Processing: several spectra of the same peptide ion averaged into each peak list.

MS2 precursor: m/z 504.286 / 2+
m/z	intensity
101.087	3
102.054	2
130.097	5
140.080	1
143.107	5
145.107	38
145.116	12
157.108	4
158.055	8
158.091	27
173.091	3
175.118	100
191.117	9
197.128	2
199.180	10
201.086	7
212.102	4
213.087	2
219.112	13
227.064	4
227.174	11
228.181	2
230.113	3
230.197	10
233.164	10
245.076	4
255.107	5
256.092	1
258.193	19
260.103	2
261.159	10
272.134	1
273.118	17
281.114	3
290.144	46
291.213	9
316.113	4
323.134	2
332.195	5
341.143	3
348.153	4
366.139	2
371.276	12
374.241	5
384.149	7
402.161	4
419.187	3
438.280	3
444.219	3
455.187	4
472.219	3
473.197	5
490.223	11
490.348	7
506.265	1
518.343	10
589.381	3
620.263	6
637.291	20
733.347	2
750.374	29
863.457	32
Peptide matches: {"[+144.1021]-LLFAEDR": "99%"}
Modifications: an iTRAQ 4-plex tag on the N-terminus
Formula: C43[13C]3H74N11[15N]O13
Calculated mass: 1006.5569 Da
Explained intensity: 75%
Protein match: Rhodanese-like domain-containing protein 4, chloroplastic (STR4, Q9M158)
Organism: Arabidopsis thaliana
Labelled peaks: 102.054 immonium E | 145.107 tag ion | 157.108 y1-H2O | 158.091 y1-NH3 | 173.091 int. AE-CO | 175.118 y1 | 191.117 int. FA-CO | 201.086 int. AE | 219.112 int. FA | 227.064 int. ED-H2O | 230.197 a1 | 233.164 int. LF-CO | 245.076 int. ED | 258.193 b1 | 261.159 int. LF | 272.134 y2-H2O | 273.118 y2-NH3 | 290.144 y2 | 316.113 int. AED | 332.195 int. LFA | 348.153 int. FAE | 371.276 b2 | 402.161 y3-NH3 | 419.187 y3 | 472.219 y4-H2O | 473.197 y4-NH3 | 490.223 y4 | 490.348 a3 | 518.343 b3 | 589.381 b4 | 620.263 y5-NH3 | 637.291 y5 | 733.347 y6-NH3 | 750.374 y6

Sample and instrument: This one is from Arabidopsis thaliana. Fragmentation mode: HCD.